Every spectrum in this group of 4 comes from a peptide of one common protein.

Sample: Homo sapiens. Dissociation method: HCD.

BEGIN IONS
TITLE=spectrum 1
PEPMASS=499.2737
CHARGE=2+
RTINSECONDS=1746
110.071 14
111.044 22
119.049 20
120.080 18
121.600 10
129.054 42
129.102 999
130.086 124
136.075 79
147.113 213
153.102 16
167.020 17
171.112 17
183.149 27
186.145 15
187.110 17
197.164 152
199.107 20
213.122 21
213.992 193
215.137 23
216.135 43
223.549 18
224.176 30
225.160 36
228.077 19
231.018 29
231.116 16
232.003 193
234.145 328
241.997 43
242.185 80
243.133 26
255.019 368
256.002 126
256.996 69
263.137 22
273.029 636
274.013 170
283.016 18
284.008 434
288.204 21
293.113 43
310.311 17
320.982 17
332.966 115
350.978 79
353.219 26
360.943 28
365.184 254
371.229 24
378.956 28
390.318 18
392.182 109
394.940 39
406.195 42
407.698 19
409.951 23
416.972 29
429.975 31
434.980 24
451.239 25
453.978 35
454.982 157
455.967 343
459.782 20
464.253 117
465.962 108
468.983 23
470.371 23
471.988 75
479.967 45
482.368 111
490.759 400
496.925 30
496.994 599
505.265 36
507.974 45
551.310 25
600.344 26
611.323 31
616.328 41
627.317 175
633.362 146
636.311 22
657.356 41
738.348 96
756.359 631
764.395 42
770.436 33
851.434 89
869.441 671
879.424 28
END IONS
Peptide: KLEYVMSK
How sure: 0.99
Assigned peaks:
129.10 → y1-18
130.09 → y1-17
136.08 → imm. Y
147.11 → y1
216.14 → y2-18
224.18 → b2-18
225.16 → b2-17
234.15 → y2
242.19 → b2
353.22 → b3-18
365.18 → y3
371.23 → b3
392.18 → int(EYV)
406.20 → int(LEY)
464.25 → y4
490.76 → precursor-17(2+)
505.27 → int(LEYV)
616.33 → b5-17
627.32 → y5
633.36 → b5
738.35 → y6-18
756.36 → y6
764.40 → b6
851.43 → b7
869.44 → y7

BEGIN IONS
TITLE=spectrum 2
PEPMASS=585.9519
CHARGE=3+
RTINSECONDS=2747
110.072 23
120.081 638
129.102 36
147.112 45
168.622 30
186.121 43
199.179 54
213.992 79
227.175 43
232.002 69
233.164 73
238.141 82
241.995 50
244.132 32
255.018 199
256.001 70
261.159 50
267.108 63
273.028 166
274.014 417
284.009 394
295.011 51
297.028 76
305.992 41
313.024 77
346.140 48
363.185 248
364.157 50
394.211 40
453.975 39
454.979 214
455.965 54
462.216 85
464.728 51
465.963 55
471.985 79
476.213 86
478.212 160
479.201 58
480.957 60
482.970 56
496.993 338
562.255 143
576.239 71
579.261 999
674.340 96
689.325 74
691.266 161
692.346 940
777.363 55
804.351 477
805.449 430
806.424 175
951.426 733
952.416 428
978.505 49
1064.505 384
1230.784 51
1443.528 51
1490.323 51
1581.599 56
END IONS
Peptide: DPEHPDLFLLTDSEK
How sure: 0.99
Assigned peaks:
110.07 → imm. H
120.08 → imm. F
129.10 → y1-18
147.11 → y1
199.18 → int(LL-28)
227.18 → int(LL)
233.16 → int(LF-28)
261.16 → int(LF)
267.11 → int(EH)
346.14 → b6(2+)
363.19 → y3
394.21 → y7-18(2+)
476.21 → b8(2+)
478.21 → y4
576.24 → b5
579.26 → y5
674.34 → y6-18
689.33 → int(PEHPDL)
691.27 → b6
692.35 → y6
804.35 → b7
951.43 → b8
1064.51 → b9

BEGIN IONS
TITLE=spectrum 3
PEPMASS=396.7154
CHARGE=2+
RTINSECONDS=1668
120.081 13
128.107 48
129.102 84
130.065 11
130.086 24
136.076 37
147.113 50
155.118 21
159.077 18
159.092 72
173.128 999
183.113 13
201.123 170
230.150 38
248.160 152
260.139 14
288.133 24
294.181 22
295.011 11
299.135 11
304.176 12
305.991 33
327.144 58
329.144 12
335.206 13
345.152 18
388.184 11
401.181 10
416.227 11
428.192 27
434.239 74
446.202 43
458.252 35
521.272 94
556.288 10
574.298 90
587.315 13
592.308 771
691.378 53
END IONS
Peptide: TVASWTK
How sure: 0.99
Assigned peaks:
129.10 → y1-18
130.09 → y1-17
147.11 → y1
159.08 → int(AS)
159.09 → imm. W
173.13 → a2
183.11 → b2-18
201.12 → b2
230.15 → y2-18
248.16 → y2
260.14 → int(WT-28)
288.13 → int(WT)
416.23 → y3-18
434.24 → y3
446.20 → int(ASWT)
521.27 → y4
574.30 → y5-18
592.31 → y5
691.38 → y6

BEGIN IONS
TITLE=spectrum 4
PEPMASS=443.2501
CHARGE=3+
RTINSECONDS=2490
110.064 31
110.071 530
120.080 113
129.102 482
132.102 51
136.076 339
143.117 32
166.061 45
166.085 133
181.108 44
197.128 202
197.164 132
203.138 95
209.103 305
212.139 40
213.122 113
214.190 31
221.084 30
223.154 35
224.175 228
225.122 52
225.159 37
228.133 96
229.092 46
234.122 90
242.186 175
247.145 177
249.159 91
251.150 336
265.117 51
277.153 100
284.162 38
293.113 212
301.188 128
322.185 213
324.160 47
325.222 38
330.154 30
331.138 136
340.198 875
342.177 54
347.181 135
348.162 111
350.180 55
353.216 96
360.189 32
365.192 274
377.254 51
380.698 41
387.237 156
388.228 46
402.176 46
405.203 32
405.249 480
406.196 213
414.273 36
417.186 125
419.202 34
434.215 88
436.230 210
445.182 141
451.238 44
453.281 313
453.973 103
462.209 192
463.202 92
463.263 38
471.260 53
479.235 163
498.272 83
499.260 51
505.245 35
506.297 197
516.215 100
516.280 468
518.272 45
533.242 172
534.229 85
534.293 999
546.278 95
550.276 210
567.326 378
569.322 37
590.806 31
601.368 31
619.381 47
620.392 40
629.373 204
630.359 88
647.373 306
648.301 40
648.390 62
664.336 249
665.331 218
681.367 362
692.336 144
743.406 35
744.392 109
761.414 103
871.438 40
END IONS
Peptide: KLYELNNLHAL
How sure: 0.99
Assigned peaks:
110.07 → imm. H
132.10 → y1
136.08 → imm. Y
181.11 → int(HA-28)
203.14 → y2
209.10 → int(HA)
214.19 → a2
223.15 → int(LH-28)
224.18 → b2-18
225.16 → b2-17
228.13 → int(LN)
229.09 → int(NN)
242.19 → b2
249.16 → int(LY-28)
251.15 → int(LH)
265.12 → int(YE-28)
277.15 → int(LY)
284.16 → y5(2+)
293.11 → int(YE)
322.19 → y3-18
340.20 → y3
342.18 → int(LNN)
365.19 → int(NLH)
377.25 → a3
387.24 → b3-18
388.23 → b3-17
405.25 → b3
406.20 → int(LYE)
436.23 → int(NLHA)
453.28 → y4
479.24 → int(NNLH)
506.30 → a4
516.28 → b4-18
534.29 → b4
567.33 → y5
619.38 → a5
629.37 → b5-18
647.37 → b5
664.34 → y6-17
681.37 → y6
743.41 → b6-18
744.39 → b6-17
761.41 → b6

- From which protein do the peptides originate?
  Ras-specific guanine nucleotide-releasing factor RalGPS2 (RALGPS2, Q86X27).

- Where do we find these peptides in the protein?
  KLYELNNLHAL (130-140), KLEYVMSK (172-179), TVASWTK (477-483), DPEHPDLFLLTDSEK (529-543).

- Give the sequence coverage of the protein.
  41 out of 583 residues (7%).